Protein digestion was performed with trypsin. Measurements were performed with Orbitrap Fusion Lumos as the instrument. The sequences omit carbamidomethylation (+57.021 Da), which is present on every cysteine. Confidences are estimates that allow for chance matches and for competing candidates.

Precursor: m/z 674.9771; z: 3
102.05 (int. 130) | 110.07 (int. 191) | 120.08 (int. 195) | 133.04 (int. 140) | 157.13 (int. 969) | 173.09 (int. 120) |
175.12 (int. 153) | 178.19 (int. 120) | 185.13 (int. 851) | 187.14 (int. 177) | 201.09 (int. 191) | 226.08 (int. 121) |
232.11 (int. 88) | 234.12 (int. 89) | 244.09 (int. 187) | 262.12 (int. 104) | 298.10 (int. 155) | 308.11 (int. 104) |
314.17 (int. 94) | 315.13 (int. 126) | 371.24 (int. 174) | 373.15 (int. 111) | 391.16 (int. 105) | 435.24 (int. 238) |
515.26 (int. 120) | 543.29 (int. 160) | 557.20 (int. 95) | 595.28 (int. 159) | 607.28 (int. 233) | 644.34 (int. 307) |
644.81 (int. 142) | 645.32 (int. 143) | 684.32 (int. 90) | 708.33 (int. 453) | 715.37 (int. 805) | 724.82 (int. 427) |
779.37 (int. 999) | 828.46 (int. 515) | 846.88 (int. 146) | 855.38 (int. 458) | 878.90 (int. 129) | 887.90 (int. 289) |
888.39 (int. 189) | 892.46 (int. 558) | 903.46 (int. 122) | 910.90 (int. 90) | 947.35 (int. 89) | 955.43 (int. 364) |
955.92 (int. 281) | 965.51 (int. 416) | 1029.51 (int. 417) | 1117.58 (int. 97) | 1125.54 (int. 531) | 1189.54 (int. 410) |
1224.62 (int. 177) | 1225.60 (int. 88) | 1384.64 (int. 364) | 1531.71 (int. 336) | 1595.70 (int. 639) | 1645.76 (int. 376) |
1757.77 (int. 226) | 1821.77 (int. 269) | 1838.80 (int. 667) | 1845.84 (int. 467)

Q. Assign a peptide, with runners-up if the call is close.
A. LAENFCVCHLATGDM(+15.99)LR
Reliability: 99%

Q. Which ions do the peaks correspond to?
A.
102.05 → immonium E
110.07 → immonium H
120.08 → immonium F
133.04 → immonium C(cam)
157.13 → a2
173.09 → int AT
175.12 → y1
185.13 → b2
201.09 → int AE
226.08 → int EN-H2O
234.12 → int NF-CO
244.09 → int EN
262.12 → int NF
298.10 → int CH
308.11 → int FC
314.17 → b3
315.13 → int AEN
371.24 → y3-CH4SO
373.15 → int ENF-H2O
391.16 → int ENF
435.24 → y3
515.26 → y9(2+)
543.29 → y5-CH4SO
557.20 → int CVCH
595.28 → y10(2+)
607.28 → y5
644.34 → y6-CH4SO
644.81 → y11(2+)
708.33 → y6
715.37 → y7-CH4SO
724.82 → y12(2+)
779.37 → y7
828.46 → y8-CH4SO
846.88 → y14-NH3(2+)
855.38 → y14(2+)
892.46 → y8
910.90 → y15-H2O(2+)
955.43 → y16(2+)
965.51 → y9-CH4SO
1029.51 → y9
1125.54 → y10-CH4SO
1189.54 → y10
1224.62 → y11-CH4SO
1384.64 → y12-CH4SO
1531.71 → y13-CH4SO
1595.70 → y13
1645.76 → y14-CH4SO
1821.77 → y15-NH3
1838.80 → y15
1845.84 → y16-CH4SO

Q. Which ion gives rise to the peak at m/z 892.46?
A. At m/z 892.46 the ion is y8, which denotes the last 8 residues (LATGDMLR), charge 1+.

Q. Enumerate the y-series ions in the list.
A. y1, y3, y5, y6, y7, y8, y9, y10, y11, y12, y13, y14, y15 and y16.